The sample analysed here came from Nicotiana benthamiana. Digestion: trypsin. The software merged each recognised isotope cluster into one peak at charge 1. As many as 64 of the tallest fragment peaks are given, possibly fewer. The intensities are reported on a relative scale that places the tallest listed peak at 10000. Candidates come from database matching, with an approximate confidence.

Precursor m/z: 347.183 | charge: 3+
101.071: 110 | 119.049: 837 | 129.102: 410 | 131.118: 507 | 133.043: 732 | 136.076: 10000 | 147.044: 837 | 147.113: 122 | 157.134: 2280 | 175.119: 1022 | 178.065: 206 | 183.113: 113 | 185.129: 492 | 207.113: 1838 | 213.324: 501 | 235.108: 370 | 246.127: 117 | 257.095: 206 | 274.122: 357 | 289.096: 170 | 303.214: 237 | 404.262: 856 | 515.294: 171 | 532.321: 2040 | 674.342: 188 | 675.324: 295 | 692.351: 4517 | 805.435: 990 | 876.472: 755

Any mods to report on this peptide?
Yes, this peptide has carbamidomethylation on C4.

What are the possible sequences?
YALC[Carbamidomethyl]QTKR
Match confidence: 0.99

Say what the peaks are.
Imm-Q 101.071, Imm-C(cam) 133.043, Imm-Y 136.076, internal-AL-28 157.134, y1 175.119, internal-AL 185.129, a2 207.113, b2 235.108, internal-LC[Carbamidomethyl]-28 246.127, internal-LC[Carbamidomethyl] 274.122, internal-C[Carbamidomethyl]Q 289.096, y2 303.214, y3 404.262, y4-17 515.294, y4 532.321, y5-18 674.342, y5-17 675.324, y5 692.351, y6 805.435, y7 876.472